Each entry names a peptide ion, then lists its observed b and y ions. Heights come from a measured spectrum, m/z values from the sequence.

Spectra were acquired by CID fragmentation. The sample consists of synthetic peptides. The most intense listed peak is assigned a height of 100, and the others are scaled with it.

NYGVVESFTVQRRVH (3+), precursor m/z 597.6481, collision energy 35
278.114 ... 7 b2
335.135 ... 6 b3
434.203 ... 6 b4
521.799 ... 1 y8++
533.272 ... 2 b5
565.315 ... 4 y9++
629.836 ... 9 y10++
679.370 ... 52 y11++
728.905 ... 8 y12++
757.415 ... 100 y13++
838.947 ... 1 y14++

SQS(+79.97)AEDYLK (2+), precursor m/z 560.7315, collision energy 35
216.098 ... 48 b2
260.197 ... 9 y2
334.169 ... 38 y5++
383.096 ... 9 b3
423.260 ... 25 y3
454.133 ... 2 b4
517.216 ... 9 y8++
538.287 ... 34 y4
583.176 ... 7 b5
667.330 ... 40 y5
698.203 ... 13 b6
738.367 ... 42 y6
861.266 ... 2 b7
905.365 ... 100 y7
974.350 ... 6 b8

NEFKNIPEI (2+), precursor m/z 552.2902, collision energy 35
244.093 ... 15 b2
261.145 ... 2 y2
358.197 ... 100 y3
373.695 ... 2 b6++
391.161 ... 10 b3
422.222 ... 7 b7++
471.281 ... 3 y4
486.743 ... 38 b8++
495.269 ... 6 y8++
519.256 ... 3 b4
633.299 ... 2 b5
713.419 ... 13 y6
746.383 ... 98 b6
843.436 ... 4 b7
860.488 ... 45 y7
972.479 ... 7 b8